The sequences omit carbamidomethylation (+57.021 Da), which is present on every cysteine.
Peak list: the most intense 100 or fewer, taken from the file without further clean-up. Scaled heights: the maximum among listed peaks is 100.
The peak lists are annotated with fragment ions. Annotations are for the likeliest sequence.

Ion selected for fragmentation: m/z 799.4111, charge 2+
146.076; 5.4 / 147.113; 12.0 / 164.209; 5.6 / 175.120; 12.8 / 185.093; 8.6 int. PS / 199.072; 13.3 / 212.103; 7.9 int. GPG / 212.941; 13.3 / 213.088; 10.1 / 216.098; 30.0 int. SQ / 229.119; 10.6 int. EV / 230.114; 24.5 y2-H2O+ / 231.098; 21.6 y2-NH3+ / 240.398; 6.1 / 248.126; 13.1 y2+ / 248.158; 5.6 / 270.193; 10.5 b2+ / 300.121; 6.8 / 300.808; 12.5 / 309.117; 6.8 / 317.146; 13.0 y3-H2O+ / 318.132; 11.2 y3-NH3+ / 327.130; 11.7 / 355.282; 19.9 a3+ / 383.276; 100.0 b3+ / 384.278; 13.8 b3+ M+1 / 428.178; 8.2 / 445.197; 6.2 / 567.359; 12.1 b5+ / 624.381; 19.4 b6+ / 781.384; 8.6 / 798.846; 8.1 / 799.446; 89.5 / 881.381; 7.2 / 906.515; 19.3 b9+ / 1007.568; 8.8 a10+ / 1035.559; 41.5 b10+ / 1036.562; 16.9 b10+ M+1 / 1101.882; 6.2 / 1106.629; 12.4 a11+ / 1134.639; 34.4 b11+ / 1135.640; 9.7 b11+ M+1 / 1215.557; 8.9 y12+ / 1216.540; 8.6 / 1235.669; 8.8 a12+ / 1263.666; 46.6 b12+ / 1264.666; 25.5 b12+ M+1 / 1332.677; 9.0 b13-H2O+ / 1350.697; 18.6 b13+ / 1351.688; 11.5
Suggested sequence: RLLPSGPGQEVESQT
Estimated probability: 0.99
Could also be: none
Modifications: none
Error: -1.9 ppm
Explained intensity: 68%
Bonds covered: 9 of 14
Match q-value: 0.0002
Measured neutral mass: 1596.808 Da
Order not shown by the fragments: R1-L2, P4-S5, P7-Q9, Q14-T15

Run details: In terms of species, the sample is from Rattus norvegicus. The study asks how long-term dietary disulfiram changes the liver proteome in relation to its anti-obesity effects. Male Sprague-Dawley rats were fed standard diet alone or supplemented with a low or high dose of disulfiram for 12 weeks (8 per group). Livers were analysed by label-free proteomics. The sample: strain: Sprague-Dawley; material: liver; treatment: disulfiram; dose: 100 mg/kg body weight; medium: standard diet; time: 12 weeks. The peptides come from proteins digested with trypsin. Setup: Q Exactive, HCD.